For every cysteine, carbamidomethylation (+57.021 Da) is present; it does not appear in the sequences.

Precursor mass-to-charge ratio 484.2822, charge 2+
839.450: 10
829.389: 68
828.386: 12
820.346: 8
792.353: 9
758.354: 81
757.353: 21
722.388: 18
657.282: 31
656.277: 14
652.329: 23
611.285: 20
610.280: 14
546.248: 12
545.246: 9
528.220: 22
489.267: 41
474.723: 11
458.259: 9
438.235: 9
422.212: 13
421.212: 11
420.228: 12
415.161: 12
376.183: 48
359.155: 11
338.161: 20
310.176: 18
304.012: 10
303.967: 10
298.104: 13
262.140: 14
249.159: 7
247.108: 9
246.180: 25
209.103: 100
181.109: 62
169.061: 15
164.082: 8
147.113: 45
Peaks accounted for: 147.113 [y1]; 246.180 [y2]; 458.259 [y4]; 839.450 [y8]; 420.228 [y8^2]; 722.388 [b7]
Call: KPANVPDVK (90%)
PTMs: none
Molecular formula: C43H74N12O13
Theoretical neutral mass: 966.5498 Da
Mass error: +0.0 ppm
Cleavages seen: 4 of 8
Measured neutral mass: 966.550 Da
Residues the ladder does not order: P2-V5, P6-D7
Probably co-isolated: HAFGDQYK, 2+, precursor 483.23. Ions: 209.103 [b2]; 310.176 [y2]; 438.235 [y3]; 528.220 [b5]; 610.280 [y5]; 656.277 [b6]; 757.353 [y6]; 828.386 [y7]

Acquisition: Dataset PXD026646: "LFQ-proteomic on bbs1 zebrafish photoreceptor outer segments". The biological source of the sample is Danio rerio. Sample conditions: material: photoreceptor outer segments (retina); genotype: bbs1 knockout; time: adult, 5 months; extract: sucrose gradient enriched outer segments. The peptides result from digestion with trypsin. Measured on Q Exactive HF (HCD).